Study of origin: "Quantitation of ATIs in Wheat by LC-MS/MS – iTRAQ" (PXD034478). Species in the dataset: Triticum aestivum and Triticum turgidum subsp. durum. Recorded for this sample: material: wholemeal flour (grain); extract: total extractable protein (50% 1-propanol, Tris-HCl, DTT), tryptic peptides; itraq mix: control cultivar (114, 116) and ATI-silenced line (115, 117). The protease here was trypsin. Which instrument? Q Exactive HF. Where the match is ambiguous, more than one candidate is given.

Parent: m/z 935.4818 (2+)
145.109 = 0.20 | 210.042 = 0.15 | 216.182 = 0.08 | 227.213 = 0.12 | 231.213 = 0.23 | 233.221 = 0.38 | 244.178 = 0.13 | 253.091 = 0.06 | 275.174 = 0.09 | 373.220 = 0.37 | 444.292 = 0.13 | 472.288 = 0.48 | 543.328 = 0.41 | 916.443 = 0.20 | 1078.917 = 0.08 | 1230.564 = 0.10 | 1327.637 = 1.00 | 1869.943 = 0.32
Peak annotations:
| m/z | ion |
|---|---|
| 1327.637 | y11 |
| 244.178 | b1 |
| 373.220 | b2 |
| 472.288 | b3 |
| 543.328 | b4 |
| 216.182 | a1 |
| 444.292 | a3 |
| 1869.943 | prec |
| 253.091 | int(DH) |
| 145.109 | cleaved tag |
Putative IDs:
- [iTRAQ4plex]-VEVAPPLLQDHDHQQ: 0.85
Chemical formula: C79[13C]3H128N23[15N]O26; Error: -0.6 ppm; Measured neutral mass: 1868.949 Da